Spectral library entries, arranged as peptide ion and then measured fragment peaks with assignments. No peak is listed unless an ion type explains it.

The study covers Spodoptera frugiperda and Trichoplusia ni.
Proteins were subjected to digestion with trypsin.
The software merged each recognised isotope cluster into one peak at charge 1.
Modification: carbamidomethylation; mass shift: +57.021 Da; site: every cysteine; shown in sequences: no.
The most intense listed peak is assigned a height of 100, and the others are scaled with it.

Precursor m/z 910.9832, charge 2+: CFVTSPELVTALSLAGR
120.081 12 immonium F
133.043 9 a1+
175.119 8 y1+
183.113 2 internal VT-H2O
199.107 2 internal PE-CO
201.123 7 internal VT
219.149 2 internal FV-CO
227.102 6 internal PE
232.140 3 y2+
242.149 2 internal LAG
247.143 2 internal FV
270.144 2 internal VTS-H2O
280.111 80 a2+
288.155 2 internal VTS
303.177 4 y3+
308.106 67 b2+
314.133 2 internal SPE
330.181 3 internal FVT-H2O
340.186 6 internal PEL
348.192 2 internal FVT
379.181 8 a3+
407.174 33 b3+
416.261 3 y4+
439.256 3 internal PELV
490.212 4 b4-H2O+
503.294 7 y5+
508.219 3 b4+
577.248 5 b5-H2O+
616.377 5 y6+
687.416 6 y7+
788.462 16 y8+
887.531 13 y9+
1000.613 13 y10+
1129.666 5 y11+
1226.710 100 y12+
1313.743 36 y13+
1396.782 3 y14-H2O+
1414.789 52 y14+
1513.860 14 y15+
Confidence: firm, 99%

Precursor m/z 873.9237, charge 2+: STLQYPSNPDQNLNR
136.076 4 immonium Y
161.092 3 a2+
171.076 4 b2-H2O+
175.119 6 y1+
185.092 2 internal PS
187.144 2 internal TL-CO
189.087 8 b2+
197.129 1 internal TL-H2O
215.139 3 internal TL
242.150 23 internal LQ
264.135 5 internal QY-CO
281.125 2 internal PSN-H2O
284.161 21 b3-H2O+
289.162 3 y2+
292.130 4 internal QY
299.136 4 internal PSN
302.170 4 b3+
343.199 2 internal TLQ
402.246 2 y3+
405.213 2 internal LQY
412.220 4 b4-H2O+
430.231 7 b4+
462.195 2 internal YPSN
499.264 2 y4-NH3+
516.289 3 y4+
565.300 1 a5+
593.293 4 b5+
627.323 3 y5-NH3+
644.348 22 y5+
759.372 1 y6+
839.401 3 y7-NH3+
856.427 26 y7+
953.438 1 y8-NH3+
970.470 5 y8+
1057.502 8 y9+
1136.544 2 y10-H2O+
1137.533 7 y10-NH3+
1154.555 100 y10+
1300.598 2 y11-NH3+
1317.618 23 y11+
1428.647 3 y12-NH3+
1445.678 3 y12+
Confidence: firm, 99%

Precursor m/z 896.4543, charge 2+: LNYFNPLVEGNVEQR
120.081 45 immonium F
136.076 26 immonium Y
175.119 22 y1+
183.149 9 internal PL-CO
201.123 7 internal VE-CO
211.108 8 b2-NH3+
211.144 10 internal PL
212.103 10 internal NP
228.134 61 b2+
229.118 7 internal VE
262.117 11 internal FN
283.142 19 internal YF-CO
303.177 16 y2+
311.137 15 internal YF
391.198 22 b3+
425.183 13 internal NYF
702.353 26 y6+
831.394 35 y7+
930.464 23 y8+
1043.547 8 y9+
1140.599 100 y10+
1254.641 26 y11+
1401.708 16 y12+
Confidence: firm, 99%